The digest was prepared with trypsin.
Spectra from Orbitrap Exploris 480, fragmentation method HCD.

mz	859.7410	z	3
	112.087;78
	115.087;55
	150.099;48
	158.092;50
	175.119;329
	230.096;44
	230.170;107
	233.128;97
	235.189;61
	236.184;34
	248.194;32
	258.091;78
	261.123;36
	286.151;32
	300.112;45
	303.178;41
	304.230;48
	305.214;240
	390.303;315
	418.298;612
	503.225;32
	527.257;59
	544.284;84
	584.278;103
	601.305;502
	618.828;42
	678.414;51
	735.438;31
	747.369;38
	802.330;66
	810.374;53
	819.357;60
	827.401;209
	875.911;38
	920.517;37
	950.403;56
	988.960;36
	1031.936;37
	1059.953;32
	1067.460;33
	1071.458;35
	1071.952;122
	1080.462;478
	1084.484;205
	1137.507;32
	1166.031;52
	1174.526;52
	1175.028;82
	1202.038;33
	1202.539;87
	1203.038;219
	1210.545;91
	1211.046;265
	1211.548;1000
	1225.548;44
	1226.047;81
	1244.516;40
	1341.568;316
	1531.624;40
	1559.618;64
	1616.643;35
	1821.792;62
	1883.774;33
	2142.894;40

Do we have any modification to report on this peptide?
Yes - a TMTpro tag on the N-terminus, carbamidomethylation on C7, carbamidomethylation on C10 and carbamidomethylation on C12.

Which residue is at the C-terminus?
Residue: arginine (R).

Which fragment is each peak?
175.119 y1, 303.178 y2, 544.284 y5, 601.305 y6, 827.401 y8, 1084.484 y10, 1244.516 y11, 1341.568 y12, 950.403 y17++, 1031.936 y18++, 1080.462 y19++, 418.298 b1, 678.414 b3, 735.438 b4, 920.517 b6, 618.828 b8++, 747.369 b10++, 875.911 b12++, 988.960 b14++, 158.092 y1-NH3, 286.151 y2-NH3, 527.257 y5-NH3, 584.278 y6-NH3, 810.374 y8-NH3, 1067.460 y10-NH3, 2142.894 y19-NH3, 1071.458 y19-H2O++, 1071.952 y19-NH3++, 390.303 a1, 230.096 int(PC[Carbamidomethyl]-CO), 233.128 int(PY-CO), 258.091 int(PC[Carbamidomethyl]), 261.123 int(PY), 503.225 int(PYGGQ), 112.087 Imm-R-NH3, 305.214 whole tag

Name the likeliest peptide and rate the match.
[TMTpro]-LPYGGQC[Carbamidomethyl]RPC[Carbamidomethyl]PC[Carbamidomethyl]PEGPGSQR
Match confidence: 99%

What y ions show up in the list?
y1, y2, y5, y6, y8, y10, y11, y12, y17, y18 and y19.